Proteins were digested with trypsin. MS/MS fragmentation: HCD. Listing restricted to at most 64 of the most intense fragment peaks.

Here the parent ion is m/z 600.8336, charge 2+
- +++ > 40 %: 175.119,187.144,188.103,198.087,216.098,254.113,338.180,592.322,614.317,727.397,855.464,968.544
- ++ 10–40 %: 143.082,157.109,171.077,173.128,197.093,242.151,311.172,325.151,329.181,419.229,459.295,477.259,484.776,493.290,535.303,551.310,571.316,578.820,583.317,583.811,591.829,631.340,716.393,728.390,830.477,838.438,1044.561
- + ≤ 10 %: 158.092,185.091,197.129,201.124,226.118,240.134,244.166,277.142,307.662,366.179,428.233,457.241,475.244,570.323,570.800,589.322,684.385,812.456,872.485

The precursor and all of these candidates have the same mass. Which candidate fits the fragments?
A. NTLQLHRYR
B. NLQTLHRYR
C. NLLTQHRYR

Answer: A (NTLQLHRYR).

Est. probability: 0.99
Peak identities:
  157.109 y1-H2O
  158.092 y1-NH3
  175.119 y1
  188.103 a2
  198.087 b2-H2O
  216.098 b2
  242.151 int LQ
  307.662 y4-NH3^2
  311.172 b3-H2O
  329.181 b3
  338.180 y2
  428.233 y6-NH3^2
  457.241 b4
  477.259 y3-NH3
  484.776 y7-NH3^2
  493.290 y7^2
  535.303 y8-NH3^2
  570.323 b5
  591.829 parent-H2O^2
  592.322 parent-NH3^2
  614.317 y4-NH3
  631.340 y4
  727.397 y5-NH3
  855.464 y6-NH3
  872.485 y6
  968.544 y7-NH3